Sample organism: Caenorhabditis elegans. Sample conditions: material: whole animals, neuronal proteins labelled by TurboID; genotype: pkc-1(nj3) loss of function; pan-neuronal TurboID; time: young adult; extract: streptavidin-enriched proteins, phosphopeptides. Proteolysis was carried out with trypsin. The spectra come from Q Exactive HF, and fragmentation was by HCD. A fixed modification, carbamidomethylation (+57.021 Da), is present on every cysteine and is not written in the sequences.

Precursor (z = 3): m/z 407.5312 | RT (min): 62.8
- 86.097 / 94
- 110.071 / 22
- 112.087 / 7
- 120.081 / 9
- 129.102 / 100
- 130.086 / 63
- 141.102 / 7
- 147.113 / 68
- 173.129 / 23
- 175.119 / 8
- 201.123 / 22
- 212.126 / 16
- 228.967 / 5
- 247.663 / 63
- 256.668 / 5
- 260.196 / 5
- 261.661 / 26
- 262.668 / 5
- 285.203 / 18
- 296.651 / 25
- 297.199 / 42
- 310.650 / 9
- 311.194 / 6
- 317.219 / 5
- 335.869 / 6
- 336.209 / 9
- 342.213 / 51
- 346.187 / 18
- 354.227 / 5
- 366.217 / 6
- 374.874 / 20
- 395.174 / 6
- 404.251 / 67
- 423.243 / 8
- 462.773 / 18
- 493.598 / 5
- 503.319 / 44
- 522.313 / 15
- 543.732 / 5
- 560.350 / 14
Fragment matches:
y1 147.113
y2 260.196
y3 317.219
y4 404.251
y5 503.319
b2 285.203
y1-H2O 129.102
y1-NH3 130.086
y7-H3PO4^2 336.209
b3-H3PO4 354.227
b5-H3PO4^2 310.650
precursor-H3PO4^3 374.874
L/I immonium 86.097
R-NH3 immonium 112.087
Matches:
#1 RKS(ph)S(ph)VVSGLK	0.99
Cleavages seen: 6 of 9 | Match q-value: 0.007 | Protein's organism: Caenorhabditis elegans | Order not shown by the fragments: R1-K2, S3-V5